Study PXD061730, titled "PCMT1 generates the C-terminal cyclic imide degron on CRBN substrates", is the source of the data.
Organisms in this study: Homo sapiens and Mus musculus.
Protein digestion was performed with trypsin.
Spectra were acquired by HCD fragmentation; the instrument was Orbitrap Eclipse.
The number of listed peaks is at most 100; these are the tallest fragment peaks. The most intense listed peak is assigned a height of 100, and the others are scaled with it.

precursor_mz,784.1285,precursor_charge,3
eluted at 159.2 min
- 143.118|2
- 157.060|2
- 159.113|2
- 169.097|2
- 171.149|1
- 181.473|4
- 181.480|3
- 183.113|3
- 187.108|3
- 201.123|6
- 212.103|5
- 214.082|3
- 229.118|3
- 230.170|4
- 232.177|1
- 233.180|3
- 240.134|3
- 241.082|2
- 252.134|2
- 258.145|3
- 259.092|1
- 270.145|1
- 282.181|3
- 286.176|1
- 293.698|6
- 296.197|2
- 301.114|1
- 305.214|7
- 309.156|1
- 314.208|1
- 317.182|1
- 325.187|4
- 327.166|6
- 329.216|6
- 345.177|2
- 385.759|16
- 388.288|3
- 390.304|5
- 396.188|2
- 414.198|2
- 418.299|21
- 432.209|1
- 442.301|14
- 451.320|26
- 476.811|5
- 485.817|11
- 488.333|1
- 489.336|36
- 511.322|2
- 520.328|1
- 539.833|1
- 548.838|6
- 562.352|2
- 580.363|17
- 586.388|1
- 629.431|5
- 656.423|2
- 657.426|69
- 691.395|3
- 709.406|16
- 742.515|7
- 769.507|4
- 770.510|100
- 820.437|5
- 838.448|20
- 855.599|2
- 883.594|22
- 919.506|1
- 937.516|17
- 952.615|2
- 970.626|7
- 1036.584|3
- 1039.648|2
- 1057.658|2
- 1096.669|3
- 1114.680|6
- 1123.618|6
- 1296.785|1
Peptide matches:
- (+304.21)-IAPALISSGISVVEQ(+0.98)EK(+304.21) | 0.50
- (+304.21)-IAPALISSGLSVVEQ(+0.98)EK(+304.21) | 0.50
Peak labels (first sequence): 451.320 -> y1, 580.363 -> y2, 709.406 -> y3, 838.448 -> y4, 937.516 -> y5, 1036.584 -> y6, 1123.618 -> y7, 418.299 -> b1, 489.336 -> b2, 586.388 -> b3, 657.426 -> b4, 770.510 -> b5, 883.594 -> b6, 970.626 -> b7, 1057.658 -> b8, 1114.680 -> b9, 562.352 -> y2-H2O, 691.395 -> y3-H2O, 820.437 -> y4-H2O, 919.506 -> y5-H2O, 952.615 -> b7-H2O, 1039.648 -> b8-H2O, 1096.669 -> b9-H2O, 1296.785 -> b11-H2O, 390.304 -> a1, 629.431 -> a4, 742.515 -> a5, 855.599 -> a6, 159.113 -> int. SV-CO, 169.097 -> int. AP, 183.113 -> int. IS-H2O, 187.108 -> int. SV, 201.123 -> int. IS, 229.118 -> int. VE, 240.134 -> int. APA, 241.082 -> int. EQ(+0.98)-H2O, 258.145 -> int. SGI, 259.092 -> int. EQ(+0.98), 282.181 -> int. PAL, 286.176 -> int. SVV, 296.197 -> int. LIS-H2O, 314.208 -> int. LIS, 345.177 -> int. ISSG, 305.214 -> whole tag